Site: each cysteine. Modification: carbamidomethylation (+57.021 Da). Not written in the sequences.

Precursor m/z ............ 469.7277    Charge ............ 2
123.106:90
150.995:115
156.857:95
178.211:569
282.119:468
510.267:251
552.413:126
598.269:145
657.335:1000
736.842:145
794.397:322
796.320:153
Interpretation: SGHFATYR, fairly high
Theoretical neutral mass: 937.4406 Da | Explained intensity: 59% | Measured neutral mass: 937.441 Da
Peaks accounted for:
b3: 282.12
y4: 510.27
y5: 657.34
y6: 794.40

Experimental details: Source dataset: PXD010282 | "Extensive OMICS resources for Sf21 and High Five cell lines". Organisms in this study: Spodoptera frugiperda and Trichoplusia ni. Recorded for this sample: strain: High Five; material: cells; extract: tryptic peptides, high pH reversed-phase prefractionated; method: MaxQuant Andromeda peak list, HCD FTMS. The proteins had been digested by trypsin. The peak lists were processed by MaxQuant, which moves fragments of known charge to their 1+ m/z.